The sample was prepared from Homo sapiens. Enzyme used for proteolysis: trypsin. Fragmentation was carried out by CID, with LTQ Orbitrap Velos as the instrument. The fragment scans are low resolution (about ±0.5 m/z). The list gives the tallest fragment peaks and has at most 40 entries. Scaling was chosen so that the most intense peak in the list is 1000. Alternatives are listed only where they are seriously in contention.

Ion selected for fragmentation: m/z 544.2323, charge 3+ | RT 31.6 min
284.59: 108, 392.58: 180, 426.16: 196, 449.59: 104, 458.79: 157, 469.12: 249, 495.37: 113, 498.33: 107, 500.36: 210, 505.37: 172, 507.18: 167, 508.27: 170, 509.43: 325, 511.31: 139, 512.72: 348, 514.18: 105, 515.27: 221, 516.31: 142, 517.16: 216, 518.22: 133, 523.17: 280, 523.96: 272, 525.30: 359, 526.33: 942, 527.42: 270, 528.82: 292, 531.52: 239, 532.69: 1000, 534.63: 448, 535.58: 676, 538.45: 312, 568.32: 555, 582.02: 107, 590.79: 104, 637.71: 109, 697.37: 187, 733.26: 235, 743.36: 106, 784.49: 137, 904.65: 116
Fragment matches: {"469.12": "y3+", "568.32": "y4+", "284.59": "y4++", "697.37": "y5+", "784.49": "y6+", "392.58": "y6++", "449.59": "y7++", "733.26": "b6+", "532.69": "b9++", "582.02": "b10++", "458.79": "b8-H2O++", "538.45": "precursor-H2O+++"}
Candidate sequences:
1. KDDSTWNSEVM[Oxidation]M[Oxidation]R (90%)
PTMs: oxidation on M11 and oxidation on M12 | Formula: C65H103N19O26S2 | Matched intensity: 32% | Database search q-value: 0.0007 | Protein match: Sp110 nuclear body protein (SP110, Q9HB58) | Protein's organism: Homo sapiens